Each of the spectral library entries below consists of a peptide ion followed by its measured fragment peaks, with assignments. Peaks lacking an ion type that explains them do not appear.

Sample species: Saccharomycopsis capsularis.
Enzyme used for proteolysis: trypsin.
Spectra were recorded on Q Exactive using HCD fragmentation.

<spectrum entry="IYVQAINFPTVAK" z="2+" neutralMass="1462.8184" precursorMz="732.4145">
<mz_values>101.0711 120.0806 129.1020 130.0862 136.0755 143.1178 147.1125 157.1329 171.1128 172.1077 181.0973 185.1286 199.1071 200.1026 200.1398 201.1230 218.1493 228.1334 235.1431 249.1593 263.1389 277.1540 280.1655 298.1762 299.1715 299.2044 313.1862 317.2186 346.1764 369.2126 376.2207 391.1973 462.2332 497.3033 515.3173 535.8031 547.3260 575.3173 662.3862 759.3977 776.4279 889.5104 960.5528 1071.5704 1088.6096 1187.6659</mz_values>
<intensity_values>69 60 170 90 859 55 141 26 55 25 75 47 58 76 70 25 154 272 148 1000 62 876 77 74 245 39 56 46 39 88 48 86 72 29 504 90 29 58 147 27 236 169 256 69 101 76</intensity_values>
<annotation>"Imm-Q" "Imm-F" "y1-H2O" "y1-NH3" "Imm-Y" "int VA-CO" "y1" "int AI-CO" "int VA" "int QA-CO" "int PT-H2O" "int AI" "int PT" "int QA" "y2-H2O" "y2-NH3" "y2" "int VQ" "int YV-CO" "a2" "int YV" "b2" "int PTV-H2O" "int PTV" "int VQA" "y3-H2O" "int QAI" "y3" "int FPT" "int PTVA" "b3" "int YVQ" "int YVQA" "y5-H2O" "y5" "y10-H2O^2+" "a5" "b5" "y6" "y7-NH3" "y7" "y8" "y9" "y10-NH3" "y10" "y11"</annotation>
</spectrum>
Estimated probability: 99%

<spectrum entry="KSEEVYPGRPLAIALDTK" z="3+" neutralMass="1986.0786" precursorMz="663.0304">
<mz_values>101.1072 129.1019 129.1118 130.0860 136.0750 147.1122 198.1230 199.1071 216.1324 230.1493 248.1596 345.1763 346.1230 358.1586 363.1859 445.1907 547.3038 573.2803 626.3690 707.8988 720.8818 756.4027 757.4307 821.9576 870.4686 886.4783 886.9754 920.9787 930.0001 941.5491 1251.7234</mz_values>
<intensity_values>58 1000 58 271 85 448 74 41 66 114 860 59 147 50 83 45 65 54 142 108 56 69 45 33 167 68 85 57 231 66 67</intensity_values>
<annotation>"a1" "y1-H2O" "Imm-R" "y1-NH3" "Imm-Y" "y1" "b2-H2O" "b2-NH3" "b2" "y2-H2O" "y2" "b3" "int SEE" "int EEV" "y3" "int SEEV" "y5" "b5" "y12^2+" "y13^2+" "b13^2+" "b14^2+" "y14^2+" "y15^2+" "b16^2+" "y16^2+" "y16^2+ isotope" "b17^2+" "y17^2+" "y9" "y12"</annotation>
</spectrum>
Estimated probability: 99%